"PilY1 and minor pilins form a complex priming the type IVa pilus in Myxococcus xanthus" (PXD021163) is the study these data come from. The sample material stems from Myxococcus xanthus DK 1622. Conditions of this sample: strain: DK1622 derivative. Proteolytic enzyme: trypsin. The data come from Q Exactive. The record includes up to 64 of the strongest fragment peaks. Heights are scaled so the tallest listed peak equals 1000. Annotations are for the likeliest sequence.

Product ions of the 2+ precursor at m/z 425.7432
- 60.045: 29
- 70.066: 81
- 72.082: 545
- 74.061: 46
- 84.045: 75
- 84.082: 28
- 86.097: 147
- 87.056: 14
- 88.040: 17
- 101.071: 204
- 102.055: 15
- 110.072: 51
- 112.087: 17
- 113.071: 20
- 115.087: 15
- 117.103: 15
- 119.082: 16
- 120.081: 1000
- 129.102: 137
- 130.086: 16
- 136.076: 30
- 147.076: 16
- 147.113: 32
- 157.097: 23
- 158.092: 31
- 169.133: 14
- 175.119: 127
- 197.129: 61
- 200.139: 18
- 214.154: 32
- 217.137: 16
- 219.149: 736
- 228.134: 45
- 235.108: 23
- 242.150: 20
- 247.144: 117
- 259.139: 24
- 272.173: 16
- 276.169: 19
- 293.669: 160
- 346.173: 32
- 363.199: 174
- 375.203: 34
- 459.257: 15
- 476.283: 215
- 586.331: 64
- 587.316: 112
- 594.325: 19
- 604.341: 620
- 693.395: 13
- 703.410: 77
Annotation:
175.119,y(1) +R
276.169,y(2) +T
363.199,y(3) +S
476.283,y(4) +L
604.341,y(5) +Q
703.410,y(6) +V
247.144,b(2) +FV
375.203,b(3) +Q
158.092,y(1)-NH3
259.139,y(2)-NH3
346.173,y(3)-NH3
459.257,y(4)-NH3
586.331,y(5)-H2O
587.316,y(5)-NH3
293.669,y(5)-H2O++
219.149,a(2)
200.139,VQ-CO internal
214.154,QL-CO internal
228.134,VQ internal
242.150,QL internal
60.045,immonium S
72.082,immonium V
74.061,immonium T
84.045,immonium Q-NH3
86.097,immonium L/I
101.071,immonium Q
112.087,immonium R-NH3
120.081,immonium F
Top candidate: FVQLSTR
Est. probability: 99%
Modifications: none | Theoretical neutral mass: 849.4709 Da | Explained intensity: 87% | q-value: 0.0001 | Protein: Lipoprotein (MXAN_1162, Q1DD51) | Residues: 1159-1165 | Protein's organism: Myxococcus xanthus | Order not fixed by the main ion series: none